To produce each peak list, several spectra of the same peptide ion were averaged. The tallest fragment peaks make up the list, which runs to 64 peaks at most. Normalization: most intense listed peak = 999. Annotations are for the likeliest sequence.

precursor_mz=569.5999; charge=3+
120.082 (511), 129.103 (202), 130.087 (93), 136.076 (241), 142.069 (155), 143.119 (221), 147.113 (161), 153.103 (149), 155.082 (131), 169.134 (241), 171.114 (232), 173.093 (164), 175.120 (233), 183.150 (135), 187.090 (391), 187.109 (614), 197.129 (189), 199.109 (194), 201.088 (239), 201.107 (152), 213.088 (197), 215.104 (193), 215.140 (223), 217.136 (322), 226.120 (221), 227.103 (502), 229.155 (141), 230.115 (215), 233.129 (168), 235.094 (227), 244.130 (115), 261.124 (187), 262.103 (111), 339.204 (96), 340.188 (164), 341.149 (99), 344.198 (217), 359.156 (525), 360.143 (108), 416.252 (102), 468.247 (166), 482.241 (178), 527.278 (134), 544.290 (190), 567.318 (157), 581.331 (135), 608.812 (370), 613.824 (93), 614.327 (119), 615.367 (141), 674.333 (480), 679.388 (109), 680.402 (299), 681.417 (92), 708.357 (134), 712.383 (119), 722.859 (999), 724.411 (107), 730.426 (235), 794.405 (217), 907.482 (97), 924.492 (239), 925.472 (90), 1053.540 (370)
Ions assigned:
175.120,y1
544.290,y8++
608.812,y9++
674.333,y10++
722.859,y11++
482.241,y11+++
360.143,b3
907.482,y7-NH3
235.094,a2
120.082,imm F
136.076,imm Y
Best match: MMPMEYVFSRYPR
Estimated confidence: secure, 99%
Lower-ranked matches: -
Formula: C77H115N19O19S3
Bonds covered: 5 of 12
Protein match: Chemotaxis protein CheA (cheA, P07363)
Protein positions: 326-338

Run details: Species of origin: Escherichia coli. How were the ions fragmented? By HCD.